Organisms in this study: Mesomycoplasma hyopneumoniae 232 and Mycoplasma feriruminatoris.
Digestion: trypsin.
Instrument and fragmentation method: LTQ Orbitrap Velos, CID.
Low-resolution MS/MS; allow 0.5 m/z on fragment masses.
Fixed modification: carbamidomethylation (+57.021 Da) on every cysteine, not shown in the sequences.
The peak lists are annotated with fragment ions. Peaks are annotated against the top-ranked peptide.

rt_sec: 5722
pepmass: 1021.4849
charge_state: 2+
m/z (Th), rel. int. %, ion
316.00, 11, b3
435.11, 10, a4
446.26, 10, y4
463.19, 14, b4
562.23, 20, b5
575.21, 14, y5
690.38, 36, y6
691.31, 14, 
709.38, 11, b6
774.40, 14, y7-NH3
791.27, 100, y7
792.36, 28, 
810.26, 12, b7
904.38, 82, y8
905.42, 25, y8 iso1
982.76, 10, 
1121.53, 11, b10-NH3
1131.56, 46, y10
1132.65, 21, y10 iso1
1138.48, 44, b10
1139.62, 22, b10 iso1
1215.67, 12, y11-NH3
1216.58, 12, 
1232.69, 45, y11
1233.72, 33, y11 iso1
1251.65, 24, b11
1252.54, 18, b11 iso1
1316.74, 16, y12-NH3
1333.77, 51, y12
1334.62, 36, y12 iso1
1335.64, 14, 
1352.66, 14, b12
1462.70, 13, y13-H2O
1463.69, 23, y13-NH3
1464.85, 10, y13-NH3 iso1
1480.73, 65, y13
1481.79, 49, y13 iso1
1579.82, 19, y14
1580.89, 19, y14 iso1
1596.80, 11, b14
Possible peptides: {"DEAFVFTTNLLTDENGQK": "99%"}
PTMs: none
Formula: C89H136N22O33
Calculated mass: 2040.9640 Da
Precursor mass error: -4.3 ppm
Matched intensity: 92%
Protein: Tyrosine--tRNA ligase (tyrS, Q601Y5)
Residues: 211-228